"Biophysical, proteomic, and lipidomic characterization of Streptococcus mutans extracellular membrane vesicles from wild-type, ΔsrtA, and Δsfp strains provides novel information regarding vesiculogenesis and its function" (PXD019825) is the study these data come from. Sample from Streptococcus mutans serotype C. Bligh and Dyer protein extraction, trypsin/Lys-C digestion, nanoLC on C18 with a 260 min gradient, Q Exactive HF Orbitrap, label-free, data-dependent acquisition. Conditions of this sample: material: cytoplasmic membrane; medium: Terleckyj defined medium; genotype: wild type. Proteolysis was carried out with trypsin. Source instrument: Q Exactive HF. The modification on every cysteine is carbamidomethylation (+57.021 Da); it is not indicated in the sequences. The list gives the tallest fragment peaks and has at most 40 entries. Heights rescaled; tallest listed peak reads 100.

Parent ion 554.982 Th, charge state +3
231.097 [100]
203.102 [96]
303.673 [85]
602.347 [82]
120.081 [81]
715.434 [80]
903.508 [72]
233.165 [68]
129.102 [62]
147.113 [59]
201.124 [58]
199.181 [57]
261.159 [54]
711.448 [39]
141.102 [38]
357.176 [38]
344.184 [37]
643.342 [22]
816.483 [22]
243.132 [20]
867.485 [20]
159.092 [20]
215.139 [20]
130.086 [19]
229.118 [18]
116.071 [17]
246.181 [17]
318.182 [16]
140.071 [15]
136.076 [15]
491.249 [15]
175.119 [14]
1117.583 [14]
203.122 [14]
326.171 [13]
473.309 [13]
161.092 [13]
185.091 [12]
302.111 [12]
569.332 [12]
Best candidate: TELFIGVSTLENLVK
Probability correct: 0.99
PTMs: none; Chemical formula: C76H127N17O24; Explained intensity: 68%; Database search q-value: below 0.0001; From protein: DegV family protein (IGS65_005035, A0AAX1JZH6); Protein positions: 155-169; Species: Streptococcus mutans
Identified fragments:
231.097 [100] = b2
203.102 [96] = a2
303.673 [85] = unknown
602.347 [82] = y5
120.081 [81] = Imm-F
715.434 [80] = y6
903.508 [72] = y8
233.165 [68] = internal LF-CO
129.102 [62] = y1-H2O
147.113 [59] = y1
201.124 [58] = unknown
199.181 [57] = unknown
261.159 [54] = internal LF
711.448 [39] = unknown
141.102 [38] = unknown
357.176 [38] = internal LEN
344.184 [37] = b3
643.342 [22] = b6-H2O
816.483 [22] = y7
243.132 [20] = internal EL
867.485 [20] = unknown
159.092 [20] = unknown
215.139 [20] = internal TL
130.086 [19] = y1-NH3
229.118 [18] = unknown
116.071 [17] = unknown
246.181 [17] = y2
318.182 [16] = internal FIG
140.071 [15] = unknown
136.076 [15] = unknown
491.249 [15] = b4
175.119 [14] = unknown
1117.583 [14] = unknown
203.122 [14] = unknown
326.171 [13] = b3-H2O
473.309 [13] = y4
161.092 [13] = unknown
185.091 [12] = unknown
302.111 [12] = unknown
569.332 [12] = unknown